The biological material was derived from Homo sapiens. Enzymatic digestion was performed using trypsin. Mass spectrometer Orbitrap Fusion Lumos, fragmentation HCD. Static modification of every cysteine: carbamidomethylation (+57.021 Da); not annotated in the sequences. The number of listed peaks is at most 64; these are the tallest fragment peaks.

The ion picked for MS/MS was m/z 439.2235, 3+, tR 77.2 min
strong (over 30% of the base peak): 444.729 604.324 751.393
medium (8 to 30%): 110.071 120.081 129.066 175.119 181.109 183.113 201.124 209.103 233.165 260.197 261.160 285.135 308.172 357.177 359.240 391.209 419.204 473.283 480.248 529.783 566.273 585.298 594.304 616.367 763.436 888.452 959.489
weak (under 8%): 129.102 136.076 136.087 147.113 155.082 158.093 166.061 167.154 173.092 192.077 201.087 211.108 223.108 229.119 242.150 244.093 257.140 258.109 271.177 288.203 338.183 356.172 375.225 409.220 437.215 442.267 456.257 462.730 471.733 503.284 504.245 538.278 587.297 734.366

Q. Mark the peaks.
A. y1 +R (175.119) | y2 +L (288.203) | y3 +A (359.240) | y4 +N (473.283) | y5 +M (604.324) | y6 +F (751.393) | y7 +H (888.452) | y7^2 (444.729) | y8 +A (959.489) | y8^2 (480.248) | y9^2 +V (529.783) | y10^2 +E (594.304) | b2 +GA (129.066) | b3 +E (258.109) | b4 +V (357.177) | y1-NH3 (158.093) | y2-NH3 (271.177) | y4-NH3 (456.257) | y5-NH3 (587.297) | y6-NH3 (734.366) | y8-NH3^2 (471.733) | y10-H2O^2 (585.298) | int. AE-CO (173.092) | int. AH-CO (181.109) | int. AE (201.087) | int. EV-CO (201.124) | int. AH (209.103) | int. EV-H2O (211.108) | int. EV (229.119) | int. HF-CO (257.140) | int. HF (285.135) | int. VAH (308.172) | int. AHF (356.172) | int. EVAH (437.215) | H immonium (110.071) | F immonium (120.081)

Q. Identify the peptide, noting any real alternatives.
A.
  GAEVAHFMNALR (prob. 99%)

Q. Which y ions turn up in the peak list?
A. y1, y2, y3, y4, y5, y6, y7, y8, y9 and y10.

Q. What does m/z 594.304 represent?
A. It is y10^2 at m/z 594.304: the last 10 residues (EVAHFMNALR), charge 2+.